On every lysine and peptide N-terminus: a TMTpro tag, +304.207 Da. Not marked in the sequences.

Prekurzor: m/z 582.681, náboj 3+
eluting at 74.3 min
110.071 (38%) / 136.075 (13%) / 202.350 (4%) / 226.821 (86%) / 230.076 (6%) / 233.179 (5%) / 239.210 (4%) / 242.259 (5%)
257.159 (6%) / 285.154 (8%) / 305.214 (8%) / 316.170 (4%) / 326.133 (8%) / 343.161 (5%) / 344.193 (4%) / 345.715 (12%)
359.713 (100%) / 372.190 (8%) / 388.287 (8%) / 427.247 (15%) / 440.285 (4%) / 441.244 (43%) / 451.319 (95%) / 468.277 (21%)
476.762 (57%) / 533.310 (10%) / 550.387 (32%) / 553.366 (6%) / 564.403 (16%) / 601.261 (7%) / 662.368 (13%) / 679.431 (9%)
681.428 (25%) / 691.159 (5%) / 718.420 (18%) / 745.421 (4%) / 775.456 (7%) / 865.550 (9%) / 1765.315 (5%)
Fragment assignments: 110.071: Imm-H, 136.075: Imm-Y, 305.214: cleaved tag, 316.170: internal ALM, 359.713: b3^2+, 440.285: a1, 441.244: b4^2+, 451.319: y1, 468.277: b1, 476.762: b5^2+, 533.310: b6^2+, 550.387: y2, 553.366: a2, 681.428: y3, 718.420: b3, 865.550: y5
Putative IDs:
- YLHYALMVK, 0.99
Mods: only the fixed ones
Molecular formula: C71[13C]14H134N14[15N]4O18S
Monoisotopic mass: 1745.0195 Da
Share of listed intensity explained: 66%
Precursor neutral mass: 1745.021 Da
Residues the ladder does not order: L2-H3

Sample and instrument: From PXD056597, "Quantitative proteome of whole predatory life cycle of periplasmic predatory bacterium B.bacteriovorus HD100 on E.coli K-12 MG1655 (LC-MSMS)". The sample was prepared from Bdellovibrio bacteriovorus HD100. Sample details: strain: HD100 and K-12 MG1655; material: cell pellet; genotype: wild type; medium: Ca/HEPES buffer. For digestion, trypsin was used. The mass spectrometer used for acquisition was Orbitrap Fusion Lumos.